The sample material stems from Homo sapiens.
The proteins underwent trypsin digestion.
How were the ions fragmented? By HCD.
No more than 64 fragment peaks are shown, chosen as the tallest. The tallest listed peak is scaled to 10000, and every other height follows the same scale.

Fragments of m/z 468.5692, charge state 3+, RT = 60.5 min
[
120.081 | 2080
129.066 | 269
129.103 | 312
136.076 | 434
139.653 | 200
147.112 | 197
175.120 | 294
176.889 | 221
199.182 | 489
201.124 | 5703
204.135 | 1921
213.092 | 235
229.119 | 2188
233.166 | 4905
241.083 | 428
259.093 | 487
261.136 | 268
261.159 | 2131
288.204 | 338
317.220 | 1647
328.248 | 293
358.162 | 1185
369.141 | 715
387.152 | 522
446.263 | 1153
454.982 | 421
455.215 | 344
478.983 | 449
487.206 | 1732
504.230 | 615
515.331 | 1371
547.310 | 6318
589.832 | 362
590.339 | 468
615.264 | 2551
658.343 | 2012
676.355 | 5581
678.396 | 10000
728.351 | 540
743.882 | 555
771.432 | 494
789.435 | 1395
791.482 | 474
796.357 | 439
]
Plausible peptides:
#1 DLEEQIETELGK: 99%
PTMs: none; Chemical formula: C59H98N14O25; Monoisotopic mass: 1402.6828 Da; Precursor error: +2.1 ppm; From protein: Coiled-coil domain-containing protein 22 (CCDC22, O60826); Protein positions: 586-597; Order not fixed by the main ion series: D1-L2
Matched peaks: 129.103 y1-H2O; 147.112 y1; 201.124 a2; 204.135 y2; 229.119 b2; 241.083 internal-EE-H2O; 259.093 internal-EE; 317.220 y3; 358.162 b3; 369.141 internal-EEQ-H2O; 387.152 internal-EEQ; 446.263 y4; 487.206 b4; 547.310 y5; 615.264 b5; 658.343 y6-H2O; 676.355 y6; 728.351 b6; 771.432 y7-H2O; 789.435 y7